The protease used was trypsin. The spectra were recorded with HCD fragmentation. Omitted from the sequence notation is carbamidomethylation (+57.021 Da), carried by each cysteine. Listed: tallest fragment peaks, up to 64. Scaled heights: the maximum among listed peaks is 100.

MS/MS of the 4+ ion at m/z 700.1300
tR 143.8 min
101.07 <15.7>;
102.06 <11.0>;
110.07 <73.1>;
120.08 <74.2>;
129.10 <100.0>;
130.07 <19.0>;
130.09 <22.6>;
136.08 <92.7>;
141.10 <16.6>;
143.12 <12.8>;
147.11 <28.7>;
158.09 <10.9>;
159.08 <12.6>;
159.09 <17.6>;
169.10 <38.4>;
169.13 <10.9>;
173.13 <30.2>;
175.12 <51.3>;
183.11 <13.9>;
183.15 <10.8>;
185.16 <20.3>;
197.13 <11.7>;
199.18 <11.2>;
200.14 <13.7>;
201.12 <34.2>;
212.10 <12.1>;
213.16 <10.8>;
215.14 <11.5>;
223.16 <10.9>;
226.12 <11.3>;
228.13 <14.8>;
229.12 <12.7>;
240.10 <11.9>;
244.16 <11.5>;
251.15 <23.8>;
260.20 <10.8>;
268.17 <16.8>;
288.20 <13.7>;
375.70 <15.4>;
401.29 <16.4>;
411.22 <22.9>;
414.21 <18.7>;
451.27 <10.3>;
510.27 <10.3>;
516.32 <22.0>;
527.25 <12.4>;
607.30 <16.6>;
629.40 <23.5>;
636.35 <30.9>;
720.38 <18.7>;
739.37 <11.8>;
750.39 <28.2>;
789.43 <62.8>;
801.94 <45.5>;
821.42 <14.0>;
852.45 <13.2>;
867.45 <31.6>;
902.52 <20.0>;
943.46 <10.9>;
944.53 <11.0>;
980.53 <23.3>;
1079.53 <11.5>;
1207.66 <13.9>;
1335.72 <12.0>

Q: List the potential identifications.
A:
* HLVTGQNASSTVPAVQNLLFLCGSRK - strong

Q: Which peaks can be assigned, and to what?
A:
y1	147.11
y5	607.30
y6	720.38
y7	867.45
y8	980.53
y10	1207.66
y11	1335.72
y14^2	801.94
b2	251.15
b4	451.27
b6	636.35
b7	750.39
b7^2	375.70
b8	821.42
b8^2	411.22
y1-18	129.10
y1-17	130.09
a2	223.16
int. VPA	268.17
imm. Q	101.07
imm. H	110.07
imm. F	120.08

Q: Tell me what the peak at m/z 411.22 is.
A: The m/z 411.22 peak is b8^2, meaning the first 8 residues (HLVTGQNA), charge 2+.

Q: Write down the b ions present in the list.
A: b2, b4, b6, b7 and b8.

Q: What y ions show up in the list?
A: y1, y5, y6, y7, y8, y10, y11 and y14.

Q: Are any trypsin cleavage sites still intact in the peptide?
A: No cut occurred after R25, so the count is 1.